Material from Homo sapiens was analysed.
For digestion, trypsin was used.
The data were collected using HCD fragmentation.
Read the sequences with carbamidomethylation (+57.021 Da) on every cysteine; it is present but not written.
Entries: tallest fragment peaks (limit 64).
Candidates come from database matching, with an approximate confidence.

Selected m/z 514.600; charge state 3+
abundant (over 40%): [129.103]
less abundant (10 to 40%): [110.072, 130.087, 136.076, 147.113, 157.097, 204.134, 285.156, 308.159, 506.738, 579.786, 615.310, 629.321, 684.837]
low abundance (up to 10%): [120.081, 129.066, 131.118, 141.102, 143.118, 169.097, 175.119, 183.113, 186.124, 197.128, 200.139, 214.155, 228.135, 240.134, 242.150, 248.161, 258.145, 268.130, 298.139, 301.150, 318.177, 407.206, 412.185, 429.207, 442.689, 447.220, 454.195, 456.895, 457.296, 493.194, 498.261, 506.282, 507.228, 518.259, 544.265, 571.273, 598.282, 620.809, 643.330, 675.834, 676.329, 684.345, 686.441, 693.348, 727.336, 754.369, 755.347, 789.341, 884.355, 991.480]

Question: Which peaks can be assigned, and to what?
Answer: 110.072 = H immonium | 129.103 = a1 | 130.087 = y1-17 | 136.076 = Y immonium | 141.102 = internal-PA-28 | 147.113 = y1 | 157.097 = b1 | 169.097 = internal-PA | 186.124 = y2-18 | 200.139 = internal-QV-28 | 204.134 = y2 | 228.135 = internal-QV | 268.130 = b2-17 | 285.156 = b2 | 298.139 = internal-PAE | 301.150 = y3-17 | 308.159 = y6^2+ | 318.177 = y3 | 407.206 = internal-YSR | 412.185 = internal-PAEN | 429.207 = y4-18 | 447.220 = y4 | 518.259 = y5 | 544.265 = internal-YSRH | 571.273 = y10-17^2+ | 579.786 = y10^2+ | 598.282 = y6-17 | 615.310 = y6 | 620.809 = y11-17^2+ | 629.321 = y11^2+ | 684.345 = y12-18^2+ | 684.837 = y12-17^2+ | 693.348 = y12^2+

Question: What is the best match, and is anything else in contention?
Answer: [+43.0058]-IQVYSRHPAENGK, very strong, 99%